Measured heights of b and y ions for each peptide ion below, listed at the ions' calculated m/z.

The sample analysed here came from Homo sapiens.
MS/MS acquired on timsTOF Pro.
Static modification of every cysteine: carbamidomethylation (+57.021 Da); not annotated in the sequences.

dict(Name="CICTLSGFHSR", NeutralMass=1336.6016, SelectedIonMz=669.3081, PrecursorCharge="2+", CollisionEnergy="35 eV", msms=[
    (1064.494, 100, "y(9)"),
    (546.278, 55, "y(4)"),
    (262.151, 53, "y(2)"),
    (434.153, 44, "b(3)"),
    (1076.465, 40, "b(9)"),
    (535.200, 36, "b(4)"),
    (803.416, 34, "y(7)"),
    (603.300, 31, "y(5)"),
    (690.332, 29, "y(6)"),
    (904.464, 26, "y(8)")
])

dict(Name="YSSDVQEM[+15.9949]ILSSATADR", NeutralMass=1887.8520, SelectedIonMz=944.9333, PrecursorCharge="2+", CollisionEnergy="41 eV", msms=[
    (809.331, 100, "b(7)"),
    (462.231, 82, "y(4)"),
    (453.162, 65, "b(4)"),
    (820.416, 61, "y(8)"),
    (956.367, 57, "b(8)"),
    (533.268, 50, "y(5)"),
    (933.500, 49, "y(9)"),
    (1337.637, 47, "y(12)"),
    (1080.535, 46, "y(10)"),
    (620.300, 44, "y(6)"),
    (680.289, 42, "b(6)"),
    (707.332, 42, "y(7)"),
    (1209.578, 35, "y(11)"),
    (1069.451, 32, "b(9)"),
    (552.230, 31, "b(5)")
])

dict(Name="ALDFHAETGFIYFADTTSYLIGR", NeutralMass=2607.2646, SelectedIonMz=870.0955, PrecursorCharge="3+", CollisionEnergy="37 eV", msms=[
    (756.862, 100, "b(13)++"),
    (545.254, 97, "b(10)++"),
    (1406.695, 89, "y(12)"),
    (1025.526, 85, "y(9)"),
    (885.410, 70, "b(8)"),
    (900.417, 68, "b(16)++"),
    (683.327, 67, "b(12)++"),
    (1243.632, 67, "y(11)"),
    (621.372, 66, "y(5)"),
    (232.140, 65, "y(2)"),
    (458.309, 65, "y(4)"),
    (345.224, 64, "y(3)"),
    (655.320, 64, "b(6)"),
    (942.432, 63, "b(9)"),
    (1089.500, 62, "b(10)"),
    (977.483, 56, "y(17)++"),
    (910.499, 55, "y(8)"),
    (784.362, 53, "b(7)"),
    (1096.563, 52, "y(10)"),
    (809.452, 49, "y(7)"),
    (994.457, 49, "b(18)++"),
    (708.404, 46, "y(6)"),
    (1202.584, 45, "b(11)"),
    (862.438, 43, "y(15)++"),
    (1512.716, 35, "b(13)"),
    (1081.531, 34, "y(19)++"),
    (601.796, 32, "b(11)++"),
    (703.851, 30, "y(12)++")
])

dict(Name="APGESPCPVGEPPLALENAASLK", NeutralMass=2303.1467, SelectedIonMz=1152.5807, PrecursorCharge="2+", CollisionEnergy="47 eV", msms=[
    (916.510, 100, "y(9)"),
    (539.246, 98, "b(6)"),
    (732.389, 80, "y(7)"),
    (1605.885, 77, "y(16)"),
    (895.398, 74, "b(9)"),
    (1223.699, 73, "y(12)"),
    (1081.462, 65, "b(11)"),
    (1409.763, 11, "y(14)")
])

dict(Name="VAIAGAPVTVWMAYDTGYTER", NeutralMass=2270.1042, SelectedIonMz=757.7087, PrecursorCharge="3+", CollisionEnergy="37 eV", msms=[
    (405.209, 100, "y(3)"),
    (726.342, 73, "y(6)"),
    (625.294, 59, "y(5)"),
    (483.293, 47, "b(6)"),
    (894.917, 47, "y(15)++"),
    (1004.432, 46, "y(8)"),
    (679.414, 37, "b(8)"),
    (841.369, 36, "y(7)"),
    (568.273, 34, "y(4)"),
    (1206.510, 34, "y(10)"),
    (1075.469, 26, "y(9)")
])

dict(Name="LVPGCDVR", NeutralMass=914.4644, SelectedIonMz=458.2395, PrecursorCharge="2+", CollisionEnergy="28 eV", msms=[
    (703.319, 100, "y(6)"),
    (741.360, 33, "b(7)"),
    (549.245, 32, "y(4)"),
    (389.214, 29, "y(3)"),
    (606.266, 22, "y(5)"),
    (274.187, 15, "y(2)"),
    (802.388, 15, "y(7)")
])

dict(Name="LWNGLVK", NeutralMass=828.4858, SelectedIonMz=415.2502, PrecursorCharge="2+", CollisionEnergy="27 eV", msms=[
    (530.330, 100, "y(5)"),
    (246.181, 86, "y(2)"),
    (716.409, 69, "y(6)"),
    (471.235, 55, "b(4)"),
    (416.287, 50, "y(4)"),
    (683.388, 29, "b(6)")
])

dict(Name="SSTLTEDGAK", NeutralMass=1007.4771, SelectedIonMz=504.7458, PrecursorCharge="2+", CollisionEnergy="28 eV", msms=[
    (620.289, 100, "y(6)"),
    (834.420, 47, "y(8)"),
    (519.241, 46, "y(5)"),
    (921.452, 35, "y(9)"),
    (791.342, 34, "b(8)"),
    (390.198, 31, "y(4)"),
    (733.373, 29, "y(7)")
])

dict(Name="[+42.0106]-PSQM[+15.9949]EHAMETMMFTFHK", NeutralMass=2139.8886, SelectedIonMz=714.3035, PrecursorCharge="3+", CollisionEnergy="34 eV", msms=[
    (600.737, 100, "b(10)++"),
    (941.437, 96, "y(7)"),
    (532.288, 95, "y(4)"),
    (679.356, 78, "y(5)"),
    (1302.568, 73, "y(10)"),
    (550.213, 65, "b(9)++"),
    (1331.506, 56, "b(11)"),
    (820.357, 55, "y(13)++"),
    (929.369, 54, "b(15)++"),
    (471.222, 52, "y(7)++"),
    (768.298, 50, "b(6)"),
    (586.267, 48, "y(9)++"),
    (839.335, 48, "b(7)"),
    (666.257, 48, "b(11)++"),
    (1200.466, 45, "b(10)"),
    (810.397, 40, "y(6)"),
    (431.240, 36, "y(3)"),
    (1171.527, 36, "y(9)"),
    (284.172, 35, "y(2)"),
    (420.171, 33, "b(7)++"),
    (1042.485, 18, "y(8)")
])